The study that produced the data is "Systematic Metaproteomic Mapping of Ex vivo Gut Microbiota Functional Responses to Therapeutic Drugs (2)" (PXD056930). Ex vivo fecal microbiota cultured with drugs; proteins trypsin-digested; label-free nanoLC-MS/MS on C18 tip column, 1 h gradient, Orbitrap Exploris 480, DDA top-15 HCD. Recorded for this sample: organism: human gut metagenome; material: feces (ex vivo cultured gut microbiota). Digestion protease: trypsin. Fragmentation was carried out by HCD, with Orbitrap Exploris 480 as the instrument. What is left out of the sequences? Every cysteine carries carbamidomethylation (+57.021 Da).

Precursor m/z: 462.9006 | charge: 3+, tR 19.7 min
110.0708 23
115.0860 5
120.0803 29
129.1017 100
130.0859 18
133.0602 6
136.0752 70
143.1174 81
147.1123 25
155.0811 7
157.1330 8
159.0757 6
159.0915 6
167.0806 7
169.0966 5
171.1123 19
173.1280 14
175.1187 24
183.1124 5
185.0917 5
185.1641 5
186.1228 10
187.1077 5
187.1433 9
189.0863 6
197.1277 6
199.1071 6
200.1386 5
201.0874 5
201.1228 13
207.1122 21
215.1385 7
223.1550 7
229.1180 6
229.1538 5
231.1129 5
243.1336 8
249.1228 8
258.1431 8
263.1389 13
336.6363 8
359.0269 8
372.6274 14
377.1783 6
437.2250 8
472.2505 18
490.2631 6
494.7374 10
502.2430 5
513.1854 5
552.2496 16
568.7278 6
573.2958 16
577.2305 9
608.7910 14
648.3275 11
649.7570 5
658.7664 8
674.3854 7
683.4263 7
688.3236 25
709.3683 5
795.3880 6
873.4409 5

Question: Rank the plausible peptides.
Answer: {"GILDDGKDTPAER": "99%"}

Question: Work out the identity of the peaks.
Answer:
a2 143.12
y6 688.32
y1 175.12
b2 171.11
y4 472.25
y10^2+ 552.25
y5 573.30
y11^2+ 608.79
y9^2+ 494.74
y8^2+ 437.23
y8 873.44

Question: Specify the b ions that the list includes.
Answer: b2.

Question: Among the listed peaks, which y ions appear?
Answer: y1, y4, y5, y6, y8, y9, y10 and y11.

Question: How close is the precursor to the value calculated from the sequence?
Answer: The error is +0.9 ppm, given a calculated m/z of 462.9002.